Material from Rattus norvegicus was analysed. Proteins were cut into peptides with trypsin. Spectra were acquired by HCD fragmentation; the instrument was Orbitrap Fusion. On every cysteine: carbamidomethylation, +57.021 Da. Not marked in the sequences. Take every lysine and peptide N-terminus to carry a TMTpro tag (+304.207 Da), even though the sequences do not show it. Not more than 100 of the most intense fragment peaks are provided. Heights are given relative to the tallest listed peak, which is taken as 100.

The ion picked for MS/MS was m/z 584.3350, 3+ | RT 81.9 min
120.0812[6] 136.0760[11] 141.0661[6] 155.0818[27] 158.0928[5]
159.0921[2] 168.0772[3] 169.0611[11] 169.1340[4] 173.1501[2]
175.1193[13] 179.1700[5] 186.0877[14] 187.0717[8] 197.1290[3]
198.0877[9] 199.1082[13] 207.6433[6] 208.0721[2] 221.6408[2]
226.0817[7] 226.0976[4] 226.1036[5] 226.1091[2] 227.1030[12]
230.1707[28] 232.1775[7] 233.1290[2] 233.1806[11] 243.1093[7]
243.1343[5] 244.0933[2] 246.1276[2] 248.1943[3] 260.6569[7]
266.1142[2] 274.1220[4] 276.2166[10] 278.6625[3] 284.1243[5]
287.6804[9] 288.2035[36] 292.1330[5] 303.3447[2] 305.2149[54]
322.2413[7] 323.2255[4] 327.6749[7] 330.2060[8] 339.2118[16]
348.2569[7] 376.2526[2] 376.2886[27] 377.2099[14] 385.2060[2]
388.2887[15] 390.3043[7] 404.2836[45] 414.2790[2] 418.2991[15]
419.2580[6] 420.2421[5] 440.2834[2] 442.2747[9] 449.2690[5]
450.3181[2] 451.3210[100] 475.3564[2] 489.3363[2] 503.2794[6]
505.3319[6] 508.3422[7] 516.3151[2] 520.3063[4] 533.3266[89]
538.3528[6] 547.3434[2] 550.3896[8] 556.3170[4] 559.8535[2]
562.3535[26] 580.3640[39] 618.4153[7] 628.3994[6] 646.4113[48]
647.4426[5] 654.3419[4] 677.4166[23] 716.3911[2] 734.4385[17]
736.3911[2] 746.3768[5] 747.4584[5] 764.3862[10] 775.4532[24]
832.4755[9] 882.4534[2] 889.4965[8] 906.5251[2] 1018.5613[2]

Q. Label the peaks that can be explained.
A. [(451.3210, "y1 +K"), (580.3640, "y2 +E"), (677.4166, "y3 +P"), (339.2118, "y3^2"), (734.4385, "y4 +G"), (404.2836, "b1 +V"), (533.3266, "b2 +E"), (646.4113, "b3 +L"), (775.4532, "b4 +E"), (832.4755, "b5 +G"), (889.4965, "b6 +G"), (562.3535, "y2-H2O"), (330.2060, "y3-H2O^2"), (628.3994, "b3-H2O"), (376.2886, "a1"), (505.3319, "a2"), (618.4153, "a3"), (747.4584, "a4"), (155.0818, "internal GP"), (158.0928, "internal GQ-CO"), (169.0611, "internal EG-H2O"), (186.0877, "internal GQ"), (187.0717, "internal EG"), (199.1082, "internal PE-CO"), (226.0817, "internal EGG-H2O"), (227.1030, "internal PE"), (243.1093, "internal GGQ"), (243.1343, "internal EL"), (244.0933, "internal EGG"), (266.1142, "internal GPE-H2O"), (284.1243, "internal GPE"), (305.2149, "tag ion")]

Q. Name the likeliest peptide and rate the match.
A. VELEGGQGPEK
Chance of being right: 99%

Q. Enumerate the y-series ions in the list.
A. y1, y2, y3 and y4.